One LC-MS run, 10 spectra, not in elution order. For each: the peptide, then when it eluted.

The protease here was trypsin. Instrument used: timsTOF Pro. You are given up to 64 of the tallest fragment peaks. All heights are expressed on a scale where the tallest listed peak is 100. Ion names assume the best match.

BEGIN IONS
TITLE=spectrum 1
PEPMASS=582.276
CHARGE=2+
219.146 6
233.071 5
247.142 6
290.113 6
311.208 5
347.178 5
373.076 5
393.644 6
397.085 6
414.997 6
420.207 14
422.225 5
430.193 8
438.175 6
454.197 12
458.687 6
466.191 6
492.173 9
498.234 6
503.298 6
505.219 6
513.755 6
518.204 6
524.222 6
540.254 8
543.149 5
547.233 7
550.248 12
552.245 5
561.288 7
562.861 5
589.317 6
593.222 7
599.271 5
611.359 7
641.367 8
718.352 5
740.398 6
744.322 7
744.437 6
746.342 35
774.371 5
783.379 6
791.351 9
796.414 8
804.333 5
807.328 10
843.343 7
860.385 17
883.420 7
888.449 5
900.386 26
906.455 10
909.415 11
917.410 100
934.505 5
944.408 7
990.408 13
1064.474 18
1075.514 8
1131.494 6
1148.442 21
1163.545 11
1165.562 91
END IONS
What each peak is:
917.41,y8
746.34,y6
900.39,y8-NH3
1064.47,y9
860.39,y7
1163.55,parent
744.32,b6
524.22,y9-NH3²⁺
247.14,b2
219.15,a2
Proposed peptide: VFGNYYGTSR
Confidence: 0.99
RT (min): 12.9

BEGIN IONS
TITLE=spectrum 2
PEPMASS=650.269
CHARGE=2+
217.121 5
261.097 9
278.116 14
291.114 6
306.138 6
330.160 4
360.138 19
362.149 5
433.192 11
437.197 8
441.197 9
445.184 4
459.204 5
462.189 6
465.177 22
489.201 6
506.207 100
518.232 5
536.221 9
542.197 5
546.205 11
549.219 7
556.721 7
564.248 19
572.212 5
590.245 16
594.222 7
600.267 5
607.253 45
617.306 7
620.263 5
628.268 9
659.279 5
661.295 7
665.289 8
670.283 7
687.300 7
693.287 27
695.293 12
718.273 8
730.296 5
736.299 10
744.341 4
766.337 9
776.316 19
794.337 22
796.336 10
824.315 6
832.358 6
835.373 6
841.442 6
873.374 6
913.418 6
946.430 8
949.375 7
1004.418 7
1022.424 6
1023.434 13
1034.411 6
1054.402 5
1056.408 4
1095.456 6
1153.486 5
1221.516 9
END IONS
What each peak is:
506.21,y4
607.25,y5
693.29,b6
465.18,b4
794.34,b7
360.14,internal-PMM
776.32,b7-H2O
564.25,b5
278.12,y2
736.30,y6
766.34,a7
1004.42,b9-H2O
1022.42,b9
489.20,internal-MEVE
873.37,b8-H2O
1095.46,y9
835.37,y7
459.20,internal-EVET
1153.49,b10
Proposed peptide: GFMEVETPMMQ
Confidence: 0.99
RT (min): 23.7

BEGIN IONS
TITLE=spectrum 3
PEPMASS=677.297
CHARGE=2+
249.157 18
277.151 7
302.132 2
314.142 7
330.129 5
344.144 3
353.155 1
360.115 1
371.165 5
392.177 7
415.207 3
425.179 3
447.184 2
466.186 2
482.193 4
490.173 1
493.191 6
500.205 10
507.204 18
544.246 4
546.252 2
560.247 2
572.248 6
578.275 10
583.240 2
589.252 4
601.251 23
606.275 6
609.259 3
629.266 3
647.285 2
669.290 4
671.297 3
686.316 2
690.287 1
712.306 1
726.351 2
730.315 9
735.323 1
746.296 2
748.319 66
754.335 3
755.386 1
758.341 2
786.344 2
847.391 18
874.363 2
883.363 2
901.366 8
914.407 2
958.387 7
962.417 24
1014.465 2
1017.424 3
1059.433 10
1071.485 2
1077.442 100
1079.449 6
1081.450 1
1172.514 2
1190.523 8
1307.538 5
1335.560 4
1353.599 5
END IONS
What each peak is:
1077.44,y10
748.32,y7
962.42,y9
601.25,y6
507.20,b4
249.16,a2
847.39,y8
1059.43,y10-H2O
578.28,a5
500.21,y5
730.32,y7-H2O
1190.52,y11
392.18,b3
277.15,b2
314.14,y3
606.28,b5
330.13,internal-DDV
371.17,y4
589.25,b10²⁺
482.19,y5-H2O
344.14,internal-IDD
1172.51,y11-H2O
583.24,y6-H2O
735.32,b6-H2O
353.16,y4-H2O
Proposed peptide: YIDDVFTEGHGT
Confidence: 0.99
RT (min): 18.1

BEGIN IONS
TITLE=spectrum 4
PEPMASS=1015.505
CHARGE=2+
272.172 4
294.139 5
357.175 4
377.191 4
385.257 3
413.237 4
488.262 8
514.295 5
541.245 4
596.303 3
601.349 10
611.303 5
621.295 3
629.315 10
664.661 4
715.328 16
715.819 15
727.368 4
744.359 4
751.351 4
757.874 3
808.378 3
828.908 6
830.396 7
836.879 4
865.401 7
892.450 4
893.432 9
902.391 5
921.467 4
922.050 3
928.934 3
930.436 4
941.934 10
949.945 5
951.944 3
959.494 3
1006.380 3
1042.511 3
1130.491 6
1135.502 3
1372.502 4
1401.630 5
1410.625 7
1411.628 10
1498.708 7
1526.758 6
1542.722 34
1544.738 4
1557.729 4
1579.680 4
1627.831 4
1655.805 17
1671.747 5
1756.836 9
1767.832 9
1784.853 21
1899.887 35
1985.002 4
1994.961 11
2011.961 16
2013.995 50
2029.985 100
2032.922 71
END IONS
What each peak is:
2029.99,parent
1542.72,b14
1784.85,b16
1655.81,b15
715.33,b13²⁺
601.35,y5
629.32,b6
1411.63,b13-H2O
1767.83,b16-NH3
488.26,y4
865.40,y15-NH3²⁺
830.40,b8
611.30,b6-H2O
949.95,b17²⁺
413.24,b4
357.18,y3-H2O
930.44,y16²⁺
Proposed peptide: AVIESENSAERDQLLENL
Confidence: 0.99
RT (min): 21.4

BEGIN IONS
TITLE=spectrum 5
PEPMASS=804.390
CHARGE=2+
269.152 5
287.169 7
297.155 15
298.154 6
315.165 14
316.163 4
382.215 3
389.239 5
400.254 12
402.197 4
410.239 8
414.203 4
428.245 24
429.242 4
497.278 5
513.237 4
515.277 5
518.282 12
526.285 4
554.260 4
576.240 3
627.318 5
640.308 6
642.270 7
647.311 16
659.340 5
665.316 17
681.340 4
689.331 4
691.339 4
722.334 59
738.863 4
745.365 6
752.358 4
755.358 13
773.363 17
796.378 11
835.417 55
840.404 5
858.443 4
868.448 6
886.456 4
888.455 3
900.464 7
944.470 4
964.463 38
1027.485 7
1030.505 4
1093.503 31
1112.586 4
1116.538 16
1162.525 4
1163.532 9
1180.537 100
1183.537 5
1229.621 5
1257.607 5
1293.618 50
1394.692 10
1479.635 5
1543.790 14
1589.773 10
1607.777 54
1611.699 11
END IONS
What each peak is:
1180.54,y10
722.33,y6
835.42,y7
1607.78,parent
1293.62,y11
964.46,y8
1093.50,y9
428.25,b5
773.36,b8
665.32,y5
647.31,y11²⁺
1116.54,y10-CH4SO
297.16,b4-H2O
315.17,b4
755.36,b8-H2O
518.28,y4
400.25,a5
410.24,b5-H2O
287.17,a4
900.46,y8-CH4SO
868.45,b9-H2O
745.37,a8
497.28,b6-H2O
515.28,b6
1229.62,y11-CH4SO
389.24,y3
1162.53,y10-H2O
886.46,b9
738.86,y13-NH3²⁺
Proposed peptide: GGTVISEEIGM(+15.99)ELEK
Confidence: 0.99
RT (min): 20.6

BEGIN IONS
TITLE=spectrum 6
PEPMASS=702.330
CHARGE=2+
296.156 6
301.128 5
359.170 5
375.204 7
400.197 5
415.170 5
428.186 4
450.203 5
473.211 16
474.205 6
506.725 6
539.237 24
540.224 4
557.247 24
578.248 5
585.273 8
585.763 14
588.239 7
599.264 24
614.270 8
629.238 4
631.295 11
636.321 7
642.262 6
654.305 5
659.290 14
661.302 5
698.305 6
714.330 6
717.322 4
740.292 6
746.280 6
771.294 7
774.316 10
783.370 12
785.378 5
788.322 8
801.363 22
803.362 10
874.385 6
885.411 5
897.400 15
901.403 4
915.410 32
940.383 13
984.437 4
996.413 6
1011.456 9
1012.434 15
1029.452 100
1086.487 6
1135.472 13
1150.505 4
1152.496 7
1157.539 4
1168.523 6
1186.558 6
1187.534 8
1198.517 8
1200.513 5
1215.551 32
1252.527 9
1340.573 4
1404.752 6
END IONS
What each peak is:
1029.45,b9
915.41,b8
1215.55,b10
539.24,b5-H2O
557.25,b5
801.36,b7
473.21,internal-PFNN
1012.43,b9-NH3
897.40,b8-H2O
659.29,internal-PFNNW
783.37,b7-H2O
1011.46,b9-H2O
1198.52,b10-NH3
1187.53,a10
375.20,y3
296.16,b3-NH3
654.31,b6
359.17,internal-PFN
415.17,internal-NNW
301.13,internal-NW
540.22,b5-NH3
Proposed peptide: QLAEDPFNNWVA
Confidence: 0.99
RT (min): 25.2

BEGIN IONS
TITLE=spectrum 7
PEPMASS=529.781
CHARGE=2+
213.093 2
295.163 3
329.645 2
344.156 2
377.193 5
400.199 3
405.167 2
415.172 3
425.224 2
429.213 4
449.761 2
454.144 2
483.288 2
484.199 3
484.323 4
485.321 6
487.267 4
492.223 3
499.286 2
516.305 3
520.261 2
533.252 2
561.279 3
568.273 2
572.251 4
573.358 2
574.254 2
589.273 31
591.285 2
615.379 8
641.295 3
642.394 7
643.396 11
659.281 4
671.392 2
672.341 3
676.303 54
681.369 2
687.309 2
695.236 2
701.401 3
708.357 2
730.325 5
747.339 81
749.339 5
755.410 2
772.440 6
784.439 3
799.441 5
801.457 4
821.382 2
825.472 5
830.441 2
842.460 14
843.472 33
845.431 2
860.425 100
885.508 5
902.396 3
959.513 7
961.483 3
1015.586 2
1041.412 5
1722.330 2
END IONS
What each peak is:
860.43,y8
747.34,y7
676.30,y6
589.27,y5
377.19,y3
730.33,y7-NH3
572.25,y5-NH3
659.28,y6-NH3
492.22,y4
329.65,y6-H2O²⁺
Proposed peptide: VVIASPDAMR
Confidence: 0.99
RT (min): 14.1

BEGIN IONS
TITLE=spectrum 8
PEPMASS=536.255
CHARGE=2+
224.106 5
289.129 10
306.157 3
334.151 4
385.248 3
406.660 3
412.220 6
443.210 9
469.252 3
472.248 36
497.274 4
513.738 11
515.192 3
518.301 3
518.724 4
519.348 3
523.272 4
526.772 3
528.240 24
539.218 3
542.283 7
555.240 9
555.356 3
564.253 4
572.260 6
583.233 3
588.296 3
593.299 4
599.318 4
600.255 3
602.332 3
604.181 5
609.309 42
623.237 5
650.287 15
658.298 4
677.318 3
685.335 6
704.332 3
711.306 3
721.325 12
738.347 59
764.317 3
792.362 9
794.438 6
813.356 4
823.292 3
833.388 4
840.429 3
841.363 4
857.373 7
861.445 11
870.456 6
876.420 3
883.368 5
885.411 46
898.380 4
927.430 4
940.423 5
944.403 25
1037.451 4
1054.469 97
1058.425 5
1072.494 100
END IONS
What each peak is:
738.35,y6
885.41,y7
609.31,y5
472.25,y4
721.33,y6-NH3
443.21,y7²⁺
572.26,a4
334.15,b2
306.16,a2
600.26,b4
Proposed peptide: WFEHPAER
Confidence: 0.90
RT (min): 10.3

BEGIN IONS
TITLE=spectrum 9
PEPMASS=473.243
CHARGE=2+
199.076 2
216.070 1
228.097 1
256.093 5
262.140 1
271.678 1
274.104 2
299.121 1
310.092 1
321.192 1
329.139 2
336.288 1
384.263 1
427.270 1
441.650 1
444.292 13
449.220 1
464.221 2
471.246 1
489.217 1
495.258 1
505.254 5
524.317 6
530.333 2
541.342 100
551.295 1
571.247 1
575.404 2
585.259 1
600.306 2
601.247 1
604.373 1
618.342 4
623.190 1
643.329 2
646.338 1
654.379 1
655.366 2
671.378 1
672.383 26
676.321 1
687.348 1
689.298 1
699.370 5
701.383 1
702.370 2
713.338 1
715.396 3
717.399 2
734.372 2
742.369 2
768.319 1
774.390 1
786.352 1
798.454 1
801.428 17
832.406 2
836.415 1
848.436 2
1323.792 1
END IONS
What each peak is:
541.34,y5
672.38,y6
801.43,y7
444.29,y4
524.32,y5-NH3
256.09,b3-H2O
274.10,b3
655.37,y6-NH3
427.27,y4-NH3
Proposed peptide: GSEMPGVIR
Confidence: 0.99
RT (min): 12.7

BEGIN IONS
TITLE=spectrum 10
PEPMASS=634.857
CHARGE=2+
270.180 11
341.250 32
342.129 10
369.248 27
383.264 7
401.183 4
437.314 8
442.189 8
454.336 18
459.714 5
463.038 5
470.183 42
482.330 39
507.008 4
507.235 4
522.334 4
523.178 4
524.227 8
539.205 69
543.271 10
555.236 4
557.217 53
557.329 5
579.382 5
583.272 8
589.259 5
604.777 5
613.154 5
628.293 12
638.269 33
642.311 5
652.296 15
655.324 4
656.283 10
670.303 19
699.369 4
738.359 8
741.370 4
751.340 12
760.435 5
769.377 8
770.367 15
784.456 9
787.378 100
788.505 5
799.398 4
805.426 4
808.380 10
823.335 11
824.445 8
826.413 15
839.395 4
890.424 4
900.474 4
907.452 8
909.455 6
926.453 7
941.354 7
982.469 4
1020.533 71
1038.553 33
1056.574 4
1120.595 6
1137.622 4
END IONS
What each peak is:
787.38,y7
1020.53,b10-H2O
557.22,internal-PEDQS
470.18,internal-PEDQ
482.33,b5
1038.55,b10
369.25,b4
454.34,a5
770.37,y7-NH3
270.18,b3
342.13,internal-PED
543.27,y5-H2O
656.28,internal-PEDQSV
769.38,y7-H2O
1120.60,b11-NH3
579.38,b6
900.47,y8
1137.62,b11
1056.57,y10
Proposed peptide: LVGVIPEDQSVL
Confidence: 0.99
RT (min): 24.2